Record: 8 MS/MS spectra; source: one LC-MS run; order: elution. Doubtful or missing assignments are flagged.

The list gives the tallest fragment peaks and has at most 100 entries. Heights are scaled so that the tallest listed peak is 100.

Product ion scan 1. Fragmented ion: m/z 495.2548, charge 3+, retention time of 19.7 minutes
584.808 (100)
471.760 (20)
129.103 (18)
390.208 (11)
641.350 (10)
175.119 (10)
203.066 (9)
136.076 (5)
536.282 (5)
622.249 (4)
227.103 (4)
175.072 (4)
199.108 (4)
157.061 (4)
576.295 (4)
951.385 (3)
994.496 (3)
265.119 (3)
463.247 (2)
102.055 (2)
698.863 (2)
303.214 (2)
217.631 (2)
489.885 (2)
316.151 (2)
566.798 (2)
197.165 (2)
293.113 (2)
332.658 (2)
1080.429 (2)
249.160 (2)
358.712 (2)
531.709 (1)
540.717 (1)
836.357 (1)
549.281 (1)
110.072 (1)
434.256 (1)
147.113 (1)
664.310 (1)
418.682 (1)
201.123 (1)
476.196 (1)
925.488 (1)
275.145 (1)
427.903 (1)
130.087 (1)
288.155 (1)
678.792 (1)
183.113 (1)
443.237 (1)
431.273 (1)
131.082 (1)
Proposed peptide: SDIPEPEREQKR
Assignment confidence: 0.99
Also possible: n/a
Formula: C61H102N20O23
Precursor error: -0.1 ppm
Protein: THO complex subunit 2 (THOC2, Q8NI27)
What each peak is:
| m/z | ion |
|---|---|
| 584.808 | y9 2+ |
| 471.760 | y7 2+ |
| 390.208 | y9 3+ |
| 641.350 | y10 2+ |
| 175.119 | y1 |
| 203.066 | b2 |
| 536.282 | y8 2+ |
| 227.103 | PE internal |
| 175.072 | a2 |
| 199.108 | PE-CO internal |
| 576.295 | y9-NH3 2+ |
| 463.247 | y7-NH3 2+ |
| 102.055 | immonium E |
| 698.863 | y11 2+ |
| 303.214 | y2 |
| 316.151 | b3 |
| 358.712 | y5 2+ |
| 925.488 | y7-NH3 |
| 427.903 | y10 3+ |
| 288.155 | a3 |
| 431.273 | y3 |

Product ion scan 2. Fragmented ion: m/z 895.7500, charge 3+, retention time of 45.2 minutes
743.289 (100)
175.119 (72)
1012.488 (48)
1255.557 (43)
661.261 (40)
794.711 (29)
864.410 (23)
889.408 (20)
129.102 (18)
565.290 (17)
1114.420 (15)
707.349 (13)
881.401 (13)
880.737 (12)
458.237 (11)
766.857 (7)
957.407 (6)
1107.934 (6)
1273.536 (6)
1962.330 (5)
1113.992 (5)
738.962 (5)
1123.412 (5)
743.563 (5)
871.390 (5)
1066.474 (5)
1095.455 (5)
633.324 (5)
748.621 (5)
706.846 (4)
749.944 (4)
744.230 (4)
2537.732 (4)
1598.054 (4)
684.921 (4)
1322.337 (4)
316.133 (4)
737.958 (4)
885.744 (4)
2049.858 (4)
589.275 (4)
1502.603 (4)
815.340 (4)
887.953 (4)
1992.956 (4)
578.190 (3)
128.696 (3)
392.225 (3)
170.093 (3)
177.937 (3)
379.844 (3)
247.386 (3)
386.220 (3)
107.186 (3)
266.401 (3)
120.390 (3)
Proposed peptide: (carb)-MESRDPAQPMSPGEATQSGARPADR
Assignment confidence: 0.90
Also possible: n/a
Formula: C106H173N37O41S2
Precursor error: +9.3 ppm
Protein: Myb-binding protein 1A (MYBBP1A, Q9BQG0)
What each peak is:
| m/z | ion |
|---|---|
| 175.119 | y1 |
| 1012.488 | y20 2+ |
| 794.711 | y23 3+ |
| 864.410 | y17 2+ |
| 565.290 | y11 2+ |
| 458.237 | y4 |
| 1273.536 | b11 |
| 706.846 | y14 2+ |
| 316.133 | PMS internal |

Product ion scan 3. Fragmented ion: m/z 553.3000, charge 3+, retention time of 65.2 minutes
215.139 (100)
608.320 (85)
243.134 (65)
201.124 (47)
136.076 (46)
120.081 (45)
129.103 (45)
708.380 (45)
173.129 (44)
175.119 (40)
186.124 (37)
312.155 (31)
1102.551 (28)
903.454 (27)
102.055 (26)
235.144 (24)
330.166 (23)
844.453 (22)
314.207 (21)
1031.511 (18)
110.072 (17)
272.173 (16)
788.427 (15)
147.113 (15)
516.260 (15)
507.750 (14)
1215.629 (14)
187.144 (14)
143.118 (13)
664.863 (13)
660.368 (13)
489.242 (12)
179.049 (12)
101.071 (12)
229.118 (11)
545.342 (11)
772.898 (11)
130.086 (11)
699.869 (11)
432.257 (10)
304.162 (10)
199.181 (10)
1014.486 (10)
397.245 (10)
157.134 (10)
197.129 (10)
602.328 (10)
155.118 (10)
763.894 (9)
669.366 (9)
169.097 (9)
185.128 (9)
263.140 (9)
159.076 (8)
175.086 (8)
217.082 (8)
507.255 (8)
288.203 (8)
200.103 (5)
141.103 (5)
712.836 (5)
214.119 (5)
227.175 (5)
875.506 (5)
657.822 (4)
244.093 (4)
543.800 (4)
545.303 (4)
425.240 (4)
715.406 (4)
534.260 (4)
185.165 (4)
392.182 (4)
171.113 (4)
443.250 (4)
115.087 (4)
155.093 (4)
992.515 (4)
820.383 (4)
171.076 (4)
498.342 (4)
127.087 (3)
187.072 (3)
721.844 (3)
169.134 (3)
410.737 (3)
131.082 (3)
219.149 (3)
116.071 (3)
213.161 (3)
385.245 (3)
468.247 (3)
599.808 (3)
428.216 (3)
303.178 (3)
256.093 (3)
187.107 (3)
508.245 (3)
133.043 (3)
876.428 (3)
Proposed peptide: LESILAQDQDLKER
Assignment confidence: 0.90
Also possible: n/a
Formula: C70H120N20O26
Precursor error: +6.0 ppm
Protein: Probable ATP-dependent RNA helicase DDX10 (DDX10, Q13206)
What each peak is:
| m/z | ion |
|---|---|
| 215.139 | a2 |
| 608.320 | y10 2+ |
| 243.134 | b2 |
| 201.124 | SI internal |
| 708.380 | y12 2+ |
| 173.129 | SI-CO internal |
| 175.119 | y1 |
| 312.155 | b3-H2O |
| 1102.551 | y9 |
| 903.454 | y7 |
| 102.055 | immonium E |
| 330.166 | b3 |
| 314.207 | SIL internal |
| 1031.511 | y8 |
| 788.427 | y6 |
| 516.260 | y8 2+ |
| 507.750 | y8-NH3 2+ |
| 1215.629 | y10 |
| 664.863 | y11 2+ |
| 660.368 | y5 |
| 101.071 | immonium Q |
| 229.118 | DL internal |
| 545.342 | y4 |
| 772.898 | y13 2+ |
| 699.869 | y12-NH3 2+ |
| 432.257 | y3 |
| 304.162 | y2 |
| 199.181 | IL-CO internal |
| 1014.486 | y8-NH3 |
| 157.134 | LA-CO internal |
| 763.894 | y13-H2O 2+ |
| 185.128 | LA internal |
| 217.082 | ES internal |
| 507.255 | y8-H2O 2+ |
| 200.103 | AQ internal |
| 227.175 | IL internal |
| 244.093 | QD internal |
| 425.240 | b4-H2O |
| 443.250 | b4 |
| 385.245 | SILA internal |
| 599.808 | y10-NH3 2+ |
| 428.216 | LAQD internal |

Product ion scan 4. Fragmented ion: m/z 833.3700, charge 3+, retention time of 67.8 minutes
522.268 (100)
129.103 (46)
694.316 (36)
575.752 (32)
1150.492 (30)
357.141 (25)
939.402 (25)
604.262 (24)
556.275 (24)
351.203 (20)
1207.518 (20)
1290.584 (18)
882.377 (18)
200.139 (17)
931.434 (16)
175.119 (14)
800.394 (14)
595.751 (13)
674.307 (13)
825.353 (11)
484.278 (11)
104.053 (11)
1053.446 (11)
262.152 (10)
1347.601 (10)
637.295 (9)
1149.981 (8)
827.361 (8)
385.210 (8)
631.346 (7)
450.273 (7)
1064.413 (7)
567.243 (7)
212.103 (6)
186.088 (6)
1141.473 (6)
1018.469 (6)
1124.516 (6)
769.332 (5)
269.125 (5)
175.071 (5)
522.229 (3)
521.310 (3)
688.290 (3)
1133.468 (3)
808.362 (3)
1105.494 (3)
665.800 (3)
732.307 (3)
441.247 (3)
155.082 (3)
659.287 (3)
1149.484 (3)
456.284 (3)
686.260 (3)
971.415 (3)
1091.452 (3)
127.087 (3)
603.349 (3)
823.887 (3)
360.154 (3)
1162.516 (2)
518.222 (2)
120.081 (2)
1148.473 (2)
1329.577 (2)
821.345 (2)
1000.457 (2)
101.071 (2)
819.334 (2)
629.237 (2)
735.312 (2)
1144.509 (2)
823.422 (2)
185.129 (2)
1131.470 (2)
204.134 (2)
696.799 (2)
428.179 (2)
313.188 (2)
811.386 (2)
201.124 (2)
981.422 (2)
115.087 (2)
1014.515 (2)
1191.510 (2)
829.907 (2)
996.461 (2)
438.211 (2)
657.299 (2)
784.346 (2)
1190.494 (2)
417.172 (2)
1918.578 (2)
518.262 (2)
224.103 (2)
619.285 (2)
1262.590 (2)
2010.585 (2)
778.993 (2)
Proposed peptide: KAPGSDPFMSSGQGPNGGMGDPYSR as its M+1 isotope
Assignment confidence: 0.90
Also possible: n/a
Formula: C104H157N31O37S2
Protein: AT-rich interactive domain-containing protein 1A (ARID1A, O14497)
What each peak is:
| m/z | ion |
|---|---|
| 522.268 | y4 |
| 694.316 | y6 |
| 575.752 | y11 2+ |
| 1150.492 | y11 |
| 357.141 | PGSD internal |
| 939.402 | y9 |
| 604.262 | y12 2+ |
| 556.275 | b6 |
| 1207.518 | y12 |
| 1290.584 | b13 |
| 882.377 | y8 |
| 200.139 | b2 |
| 931.434 | b9 |
| 175.119 | y1 |
| 800.394 | b8 |
| 595.751 | y12-NH3 2+ |
| 674.307 | b14 2+ |
| 825.353 | y7 |
| 104.053 | immonium M |
| 1053.446 | y10 |
| 262.152 | y2 |
| 1347.601 | b14 |
| 637.295 | y5 |
| 1149.981 | y23 2+ isotope |
| 827.361 | precursor-NH3 3+ |
| 567.243 | y11-NH3 2+ |
| 212.103 | PN internal |
| 186.088 | GQ internal |
| 1018.469 | b10 |
| 269.125 | GPN internal |
| 175.071 | SS internal |
| 688.290 | y14-NH3 2+ |
| 1133.468 | y11-NH3 |
| 808.362 | b17 2+ |
| 1105.494 | b11 |
| 441.247 | b5 |
| 155.082 | PG internal |
| 659.287 | y13-H2O 2+ |
| 1149.484 | y23 2+ |
| 971.415 | y19 2+ |
| 127.087 | PG-CO internal |
| 360.154 | DPF internal |
| 1162.516 | b12 |
| 518.222 | y10-H2O 2+ |
| 120.081 | immonium F |
| 1000.457 | b10-H2O |
| 101.071 | immonium Q |
| 1144.509 | b12-H2O |
| 696.799 | y14 2+ |
| 1190.494 | y12-NH3 |
| 619.285 | y5-H2O |
| 1262.590 | a13 |

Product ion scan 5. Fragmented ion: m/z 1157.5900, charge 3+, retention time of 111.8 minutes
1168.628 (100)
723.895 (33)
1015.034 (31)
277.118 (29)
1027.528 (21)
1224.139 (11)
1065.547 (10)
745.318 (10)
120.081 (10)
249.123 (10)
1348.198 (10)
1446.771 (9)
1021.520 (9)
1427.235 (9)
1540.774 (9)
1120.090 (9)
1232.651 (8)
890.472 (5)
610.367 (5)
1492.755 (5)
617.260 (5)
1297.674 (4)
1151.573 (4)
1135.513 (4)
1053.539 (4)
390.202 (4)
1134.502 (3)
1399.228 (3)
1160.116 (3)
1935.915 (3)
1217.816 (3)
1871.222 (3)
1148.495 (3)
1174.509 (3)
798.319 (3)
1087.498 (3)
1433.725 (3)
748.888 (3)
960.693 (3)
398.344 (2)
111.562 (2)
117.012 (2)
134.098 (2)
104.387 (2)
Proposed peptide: FELPMGTTEQ(deam)PPLPQQTQPPAKQSNNPPLQR
Assignment confidence: 0.55
Also possible: FELPMGTTEQPPLPQQTQPPAKQSNNPPLQR as its M+1 isotope [0.35]
Protein: Cleavage and polyadenylation specificity factor subunit 4 (CPSF4, O95639)
What each peak is for the leading candidate:
| m/z | ion |
|---|---|
| 1168.628 | y21 2+ |
| 723.895 | y13 2+ |
| 1015.034 | y18 2+ |
| 277.118 | b2 |
| 1224.139 | y22-H2O 2+ |
| 1065.547 | y29 3+ |
| 120.081 | immonium F |
| 249.123 | a2 |
| 1348.198 | y24 2+ |
| 1446.771 | y13 |
| 1427.235 | y26 2+ |
| 1120.090 | y20 2+ |
| 610.367 | y5 |
| 1492.755 | y27 2+ |
| 617.260 | PMGTTE internal |
| 1297.674 | y23 2+ |
| 1151.573 | precursor-H2O 3+ |
| 1135.513 | b10 |
| 1053.539 | y9 |
| 390.202 | b3 |
| 1160.116 | y21-NH3 2+ |

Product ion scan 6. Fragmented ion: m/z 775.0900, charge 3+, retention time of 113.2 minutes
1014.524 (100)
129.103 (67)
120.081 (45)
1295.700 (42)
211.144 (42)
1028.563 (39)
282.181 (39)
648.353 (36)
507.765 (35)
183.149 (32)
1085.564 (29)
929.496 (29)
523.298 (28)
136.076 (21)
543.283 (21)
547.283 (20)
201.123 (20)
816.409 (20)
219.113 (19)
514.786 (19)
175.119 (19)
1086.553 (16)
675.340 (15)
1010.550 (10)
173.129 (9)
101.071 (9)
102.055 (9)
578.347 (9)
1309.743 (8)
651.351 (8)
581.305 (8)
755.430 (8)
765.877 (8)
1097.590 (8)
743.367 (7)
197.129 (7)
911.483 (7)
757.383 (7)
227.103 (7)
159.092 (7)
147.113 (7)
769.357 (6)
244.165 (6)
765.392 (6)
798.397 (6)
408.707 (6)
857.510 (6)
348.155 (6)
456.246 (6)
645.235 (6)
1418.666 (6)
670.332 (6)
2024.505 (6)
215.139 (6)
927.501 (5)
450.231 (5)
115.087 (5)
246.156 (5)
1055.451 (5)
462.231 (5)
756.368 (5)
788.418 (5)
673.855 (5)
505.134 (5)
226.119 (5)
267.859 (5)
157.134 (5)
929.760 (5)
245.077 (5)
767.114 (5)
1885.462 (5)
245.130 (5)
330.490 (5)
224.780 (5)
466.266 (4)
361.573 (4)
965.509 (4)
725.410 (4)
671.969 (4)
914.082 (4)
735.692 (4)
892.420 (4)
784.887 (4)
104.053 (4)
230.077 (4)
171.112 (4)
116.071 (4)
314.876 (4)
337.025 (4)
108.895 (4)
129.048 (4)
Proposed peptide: SSVKTPESIVPIAPELQPSTSR
Assignment confidence: 0.90
Also possible: n/a
Formula: C101H171N27O35
Precursor error: +2.2 ppm
Protein: Mediator of DNA damage checkpoint protein 1 (MDC1, Q14676)
What each peak is:
| m/z | ion |
|---|---|
| 1014.524 | y9 |
| 1295.700 | y12 |
| 211.144 | PI internal |
| 1028.563 | b10 |
| 282.181 | PIA internal |
| 648.353 | y12 2+ |
| 507.765 | y9 2+ |
| 183.149 | PI-CO internal |
| 1085.564 | y10 |
| 929.496 | b9 |
| 543.283 | y10 2+ |
| 547.283 | y5 |
| 201.123 | SI internal |
| 816.409 | b8 |
| 514.786 | b10 2+ |
| 175.119 | y1 |
| 675.340 | y6 |
| 1010.550 | b10-H2O |
| 173.129 | SI-CO internal |
| 101.071 | immonium Q |
| 102.055 | immonium E |
| 1309.743 | b13 |
| 197.129 | VP internal |
| 911.483 | b9-H2O |
| 227.103 | PE internal |
| 798.397 | b8-H2O |
| 408.707 | b8 2+ |
| 456.246 | b9-H2O 2+ |
| 450.231 | y4 |
| 788.418 | a8 |
| 226.119 | QP internal |

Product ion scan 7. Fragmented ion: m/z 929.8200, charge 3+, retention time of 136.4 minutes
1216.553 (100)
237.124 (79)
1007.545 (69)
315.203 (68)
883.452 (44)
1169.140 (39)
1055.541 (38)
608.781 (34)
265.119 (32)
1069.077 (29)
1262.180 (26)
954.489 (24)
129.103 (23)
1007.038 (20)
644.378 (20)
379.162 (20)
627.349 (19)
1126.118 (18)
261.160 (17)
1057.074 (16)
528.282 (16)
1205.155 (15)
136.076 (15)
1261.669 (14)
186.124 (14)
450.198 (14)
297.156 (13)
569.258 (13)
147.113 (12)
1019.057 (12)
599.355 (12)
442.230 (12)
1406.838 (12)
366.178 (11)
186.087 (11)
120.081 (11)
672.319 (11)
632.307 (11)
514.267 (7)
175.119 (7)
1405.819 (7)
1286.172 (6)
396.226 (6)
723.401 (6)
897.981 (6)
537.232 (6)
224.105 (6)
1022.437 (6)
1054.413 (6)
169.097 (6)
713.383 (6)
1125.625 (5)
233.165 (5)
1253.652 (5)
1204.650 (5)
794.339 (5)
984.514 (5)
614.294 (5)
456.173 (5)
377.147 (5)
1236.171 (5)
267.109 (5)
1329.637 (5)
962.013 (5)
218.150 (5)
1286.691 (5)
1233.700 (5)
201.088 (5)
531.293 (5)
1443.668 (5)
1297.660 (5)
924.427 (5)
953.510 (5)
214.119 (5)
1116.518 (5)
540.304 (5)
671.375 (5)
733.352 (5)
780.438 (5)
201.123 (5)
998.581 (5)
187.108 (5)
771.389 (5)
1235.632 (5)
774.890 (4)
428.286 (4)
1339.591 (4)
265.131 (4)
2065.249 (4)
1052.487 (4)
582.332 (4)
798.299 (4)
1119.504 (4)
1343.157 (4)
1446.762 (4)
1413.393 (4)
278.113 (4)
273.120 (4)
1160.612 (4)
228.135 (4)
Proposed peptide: TYNASITLQQQLKELTAPDENIPAK as its M+1 isotope
Assignment confidence: 0.90
Also possible: n/a
Formula: C122H200N32O42
Protein: DNA topoisomerase 1 (TOP1, P11387)
What each peak is:
| m/z | ion |
|---|---|
| 237.124 | a2 |
| 315.203 | y3 |
| 883.452 | y8 |
| 1169.140 | y21 2+ |
| 1055.541 | y10 |
| 265.119 | b2 |
| 1069.077 | y19 2+ |
| 1262.180 | y23 2+ isotope |
| 954.489 | y9 |
| 129.103 | y1-H2O |
| 379.162 | b3 |
| 1126.118 | y20 2+ isotope |
| 1205.155 | y22 2+ isotope |
| 136.076 | immonium Y |
| 1261.669 | y23 2+ |
| 450.198 | b4 |
| 569.258 | PDENI internal |
| 147.113 | y1 |
| 442.230 | y8 2+ |
| 186.087 | NA internal |
| 632.307 | b6-H2O |
| 396.226 | NIPA internal |
| 897.981 | y16 2+ |
| 537.232 | b5 |
| 169.097 | AP internal |
| 713.383 | y13 2+ |
| 1125.625 | y20 2+ |
| 1204.650 | y22 2+ |
| 456.173 | PDEN internal |
| 962.013 | y17 2+ |
| 218.150 | y2 |
| 1297.660 | y12 |
| 671.375 | y6 |
| 733.352 | b7-H2O |
| 201.123 | y2-NH3 |
| 428.286 | y4 |
| 278.113 | YN internal |
| 273.120 | NAS internal |
| 228.135 | NI internal |

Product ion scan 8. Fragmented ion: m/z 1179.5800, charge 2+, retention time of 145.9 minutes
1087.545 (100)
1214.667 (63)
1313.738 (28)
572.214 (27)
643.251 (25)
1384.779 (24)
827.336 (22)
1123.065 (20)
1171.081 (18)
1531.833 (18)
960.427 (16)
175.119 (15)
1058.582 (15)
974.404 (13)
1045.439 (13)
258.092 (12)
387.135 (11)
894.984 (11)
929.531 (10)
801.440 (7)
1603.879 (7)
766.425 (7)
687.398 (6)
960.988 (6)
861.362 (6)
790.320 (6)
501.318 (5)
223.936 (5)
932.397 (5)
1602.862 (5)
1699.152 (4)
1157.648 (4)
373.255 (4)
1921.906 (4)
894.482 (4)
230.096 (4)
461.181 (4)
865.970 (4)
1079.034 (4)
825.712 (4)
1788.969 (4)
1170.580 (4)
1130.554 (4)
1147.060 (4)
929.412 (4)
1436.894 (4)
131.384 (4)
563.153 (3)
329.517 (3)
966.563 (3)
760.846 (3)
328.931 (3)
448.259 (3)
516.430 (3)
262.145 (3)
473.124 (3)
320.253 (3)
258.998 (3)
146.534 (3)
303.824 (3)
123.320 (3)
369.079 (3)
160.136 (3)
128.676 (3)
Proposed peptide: (ac)-AAPC(cam)EGQAFAVGVEKNWGAVVR
Assignment confidence: 0.90
Also possible: n/a
Formula: C104H160N30O31S
Precursor error: -5.6 ppm
Protein: Zinc finger C3HC-type protein 1 (ZC3HC1, Q86WB0)
What each peak is:
| m/z | ion |
|---|---|
| 1087.545 | y20 2+ |
| 1214.667 | y11 |
| 1313.738 | y12 |
| 572.214 | PC(cam)EGQ internal |
| 643.251 | PC(cam)EGQA internal |
| 1384.779 | y13 |
| 827.336 | b8 |
| 1123.065 | y21 2+ |
| 1171.081 | precursor-NH3 2+ |
| 1531.833 | y14 |
| 175.119 | y1 |
| 1058.582 | y9 |
| 974.404 | b9 |
| 1045.439 | b10 |
| 258.092 | PC(cam) internal |
| 387.135 | PC(cam)E internal |
| 929.531 | y8 |
| 801.440 | y7 |
| 1603.879 | y15 isotope |
| 766.425 | y14 2+ |
| 687.398 | y6 |
| 501.318 | y5 |
| 1602.862 | y15 |
| 1157.648 | y10 |
| 373.255 | y3 |
| 894.482 | y17 2+ |
| 230.096 | PC(cam)-CO internal |
| 865.970 | y16 2+ |
| 1079.034 | y20-NH3 2+ |
| 1170.580 | precursor-H2O 2+ |

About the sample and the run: This one is from Homo sapiens. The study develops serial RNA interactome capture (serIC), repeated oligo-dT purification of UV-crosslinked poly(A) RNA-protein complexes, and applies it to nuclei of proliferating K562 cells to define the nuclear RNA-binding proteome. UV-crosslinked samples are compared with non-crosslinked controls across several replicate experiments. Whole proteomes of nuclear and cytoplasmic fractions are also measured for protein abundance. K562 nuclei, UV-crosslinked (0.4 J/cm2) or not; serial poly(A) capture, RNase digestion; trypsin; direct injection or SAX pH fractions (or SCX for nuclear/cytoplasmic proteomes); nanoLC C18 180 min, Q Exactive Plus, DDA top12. Proteins were subjected to digestion with trypsin. For these spectra the fragmentation method was HCD.